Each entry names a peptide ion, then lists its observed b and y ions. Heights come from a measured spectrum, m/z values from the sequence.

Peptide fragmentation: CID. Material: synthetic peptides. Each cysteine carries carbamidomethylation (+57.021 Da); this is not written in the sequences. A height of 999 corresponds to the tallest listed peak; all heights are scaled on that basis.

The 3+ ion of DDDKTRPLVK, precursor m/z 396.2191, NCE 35
147.113 314 y1
180.136 16 y3++
231.061 158 b2
246.181 103 y2
288.119 59 b5++
306.713 68 y5++
346.088 206 b3
357.237 632 y6++
366.170 373 b6++
414.696 169 b7++
421.285 254 y7++
456.318 439 y4
471.238 563 b8++
474.183 202 b4
478.798 999 y8++
520.772 856 b9++
536.311 344 y9++
575.231 56 b5
612.419 30 y5
713.467 42 y6
731.332 16 b6
828.385 14 b7
941.469 7 b8
956.589 1 y8
1040.537 1 b9

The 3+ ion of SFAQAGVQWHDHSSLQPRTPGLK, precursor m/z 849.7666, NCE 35
258.163 2 y5++
260.197 7 y2
306.145 32 b3
317.218 7 y3
336.214 2 y6++
414.271 52 y4
434.203 41 b4
505.241 62 b5
505.311 62 y9++
515.319 34 y5
548.827 31 y10++
562.262 30 b6
592.343 105 y11++
614.281 37 b11++
660.873 182 y12++
661.330 147 b7
671.420 62 y6
718.386 218 y13++
726.326 46 b13++
768.473 283 y7
786.916 286 y14++
789.389 110 b8
826.384 179 b15++
879.955 193 y15++
890.414 150 b16++
896.531 95 y8
938.940 58 b17++
943.985 340 y16++
975.468 98 b9
993.519 422 y17++
1009.615 70 y9
1016.990 48 b18++
1022.030 999 y18++
1057.548 881 y19++
1067.514 68 b19++
1096.647 66 y10
1112.527 145 b10
1121.577 167 y20++
1144.551 29 b21++
1157.096 121 y21++
1183.679 45 y11
1201.093 179 b22++
1227.554 82 b11
1320.738 56 y12
1364.613 9 b12
1435.765 17 y13
1451.645 7 b13
1538.677 5 b14
1572.824 8 y14
1779.820 5 b16

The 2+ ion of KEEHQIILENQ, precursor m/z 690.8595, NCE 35
258.145 23 b2
261.119 208 y2
383.198 15 b6++
387.187 37 b3
390.162 104 y3
439.740 36 b7++
496.282 85 b8++
503.246 338 y4
524.246 163 b4
560.803 215 b9++
562.291 49 y9++
616.330 310 y5
617.825 616 b10++
626.812 313 y10++
652.305 186 b5
729.414 92 y6
765.389 484 b6
857.473 77 y7
878.473 999 b7
991.557 610 b8
994.532 73 y8
1120.600 508 b9
1123.574 52 y9
1234.643 282 b10
1252.617 29 y10

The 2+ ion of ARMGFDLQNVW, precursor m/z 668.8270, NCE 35
205.097 63 y1
228.146 11 b2
282.142 1 b5++
304.166 29 y2
359.186 2 b3
396.197 2 b7++
416.207 11 b4
418.208 20 y3
460.226 8 b8++
517.248 104 b9++
546.267 34 y4
563.276 44 b5
566.782 999 b10++
633.308 14 y10++
659.351 174 y5
678.303 42 b6
774.378 15 y6
791.387 61 b7
919.445 109 b8
921.446 7 y7
978.468 2 y8
1033.488 67 b9
1109.508 18 y9
1132.557 297 b10

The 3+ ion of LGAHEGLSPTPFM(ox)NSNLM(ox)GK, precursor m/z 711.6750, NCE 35
204.134 11 y2
242.150 4 b3
283.140 2 b6++
333.168 4 y6++
351.170 50 y3
379.209 13 b4
383.198 8 b8++
390.189 7 y7++
431.725 17 b9++
463.707 24 y8++
464.254 61 y4
482.248 82 b10++
508.251 62 b5
530.775 13 b11++
537.241 12 y9++
565.273 16 b6
578.297 127 y5
585.768 999 y10++
604.309 49 b12++
636.292 19 y11++
665.329 95 y6
677.827 63 b13++
678.357 274 b7
684.818 457 y12++
728.334 162 y13++
734.848 78 b14++
765.389 359 b8
778.364 56 b15++
779.372 184 y7
784.876 11 y14++
813.387 22 y15++
835.386 49 b16++
862.442 27 b9
877.908 13 y16++
891.928 112 b17++
926.407 123 y8
946.438 80 y17++
963.489 634 b10
965.445 294 b18++
993.956 26 b19++
1010.467 8 y19++
1060.542 2 b11
1073.475 79 y9
1170.528 142 y10
1207.611 19 b12
1271.576 5 y11
1354.646 2 b13
1368.629 1 y12
1555.721 1 b15